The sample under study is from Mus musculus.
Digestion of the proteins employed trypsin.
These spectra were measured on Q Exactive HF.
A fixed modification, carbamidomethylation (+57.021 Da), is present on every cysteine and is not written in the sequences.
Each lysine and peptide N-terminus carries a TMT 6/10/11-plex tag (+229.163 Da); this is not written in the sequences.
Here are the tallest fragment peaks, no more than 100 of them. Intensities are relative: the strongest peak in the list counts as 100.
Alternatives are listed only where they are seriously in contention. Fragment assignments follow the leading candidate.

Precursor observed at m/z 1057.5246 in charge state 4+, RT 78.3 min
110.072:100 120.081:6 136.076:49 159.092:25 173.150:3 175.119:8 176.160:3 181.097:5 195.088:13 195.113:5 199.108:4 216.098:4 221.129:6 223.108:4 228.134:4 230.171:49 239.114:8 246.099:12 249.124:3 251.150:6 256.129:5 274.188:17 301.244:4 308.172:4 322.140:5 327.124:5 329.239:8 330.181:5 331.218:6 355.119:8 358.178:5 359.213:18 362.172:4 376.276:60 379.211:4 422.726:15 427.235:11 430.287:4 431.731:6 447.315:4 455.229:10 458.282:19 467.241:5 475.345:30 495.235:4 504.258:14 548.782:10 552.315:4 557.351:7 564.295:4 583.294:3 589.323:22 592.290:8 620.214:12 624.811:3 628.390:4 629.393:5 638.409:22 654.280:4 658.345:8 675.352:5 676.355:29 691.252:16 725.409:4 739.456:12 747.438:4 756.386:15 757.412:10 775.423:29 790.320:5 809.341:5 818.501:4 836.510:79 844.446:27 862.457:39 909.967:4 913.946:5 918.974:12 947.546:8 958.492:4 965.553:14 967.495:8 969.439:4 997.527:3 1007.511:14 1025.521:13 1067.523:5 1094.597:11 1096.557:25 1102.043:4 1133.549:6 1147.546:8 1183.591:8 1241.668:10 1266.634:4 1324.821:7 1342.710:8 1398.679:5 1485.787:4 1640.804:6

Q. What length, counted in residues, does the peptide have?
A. It has 32 residues.

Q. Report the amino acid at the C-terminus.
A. Lysine (K)

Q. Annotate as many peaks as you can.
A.
  110.072 immonium H
  120.081 immonium F
  136.076 immonium Y
  159.092 immonium W
  181.097 int. PT-H2O
  195.088 int. HG
  195.113 int. PP
  199.108 int. PT
  216.098 int. TN
  221.129 int. TF-CO
  228.134 int. NL
  230.171 cleaved tag
  239.114 int. HT
  249.124 int. TF
  251.150 int. LH
  308.172 int. LHG
  322.140 int. SYA
  331.218 a1
  355.119 int. HGC
  358.178 int. PPY
  359.213 b1
  362.172 int. PTY
  376.276 y1
  430.287 a2
  455.229 int. PPPY
  458.282 b2
  475.345 y2
  495.235 int. PPYH
  589.323 b3
  592.290 int. PPPYH
  638.409 y3
  658.345 b4-H2O
  676.355 b4
  739.456 y4
  757.412 b5-H2O
  775.423 b5
  818.501 y5-H2O
  836.510 y5
  844.446 b6-H2O
  862.457 b6
  909.967 y13-H2O 2+
  918.974 y13 2+
  947.546 y6-H2O
  958.492 y14-H2O 2+
  965.553 y6
  967.495 y14 2+
  997.527 a7
  1007.511 b7-H2O
  1025.521 b7
  1067.523 b17 2+
  1094.597 y7
  1096.557 b8
  1147.546 b18 2+
  1183.591 b9
  1241.668 y8
  1266.634 b10-H2O
  1342.710 y9
  1398.679 b11
  1640.804 b13

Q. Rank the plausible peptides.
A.
1. EVMSVSYASTNLEWLHGCPPPYHTFEEPTYVK: 0.99